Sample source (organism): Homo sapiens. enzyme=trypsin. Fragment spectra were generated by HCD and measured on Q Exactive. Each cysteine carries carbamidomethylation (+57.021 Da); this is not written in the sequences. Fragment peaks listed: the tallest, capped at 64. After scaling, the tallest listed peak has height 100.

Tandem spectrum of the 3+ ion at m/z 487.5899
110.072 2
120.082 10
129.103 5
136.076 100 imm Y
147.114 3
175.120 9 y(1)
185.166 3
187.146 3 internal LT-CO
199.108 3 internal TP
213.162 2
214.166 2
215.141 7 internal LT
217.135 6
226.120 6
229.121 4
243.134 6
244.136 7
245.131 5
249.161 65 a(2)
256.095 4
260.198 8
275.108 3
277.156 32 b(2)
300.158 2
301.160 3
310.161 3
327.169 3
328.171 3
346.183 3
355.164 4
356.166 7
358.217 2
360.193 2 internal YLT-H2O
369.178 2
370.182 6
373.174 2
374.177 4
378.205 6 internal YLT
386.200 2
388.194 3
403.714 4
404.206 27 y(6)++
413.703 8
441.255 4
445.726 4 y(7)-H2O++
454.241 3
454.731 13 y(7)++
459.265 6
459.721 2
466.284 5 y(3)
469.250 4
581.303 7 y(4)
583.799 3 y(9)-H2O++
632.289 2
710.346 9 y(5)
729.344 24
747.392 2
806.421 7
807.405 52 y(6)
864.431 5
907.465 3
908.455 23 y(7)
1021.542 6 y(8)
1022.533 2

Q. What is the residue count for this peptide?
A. 11 residues long.

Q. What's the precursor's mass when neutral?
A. 1459.748 Da, which is the difference m/z − 1.00728 multiplied by 3.

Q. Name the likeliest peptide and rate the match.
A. YLYLTPQ[Deamidated]DYKR
Est. probability: 99%
Runners-up: none in contention

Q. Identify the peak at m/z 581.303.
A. What appears at m/z 581.303 is y(4), namely the last 4 residues (DYKR), charge 1+.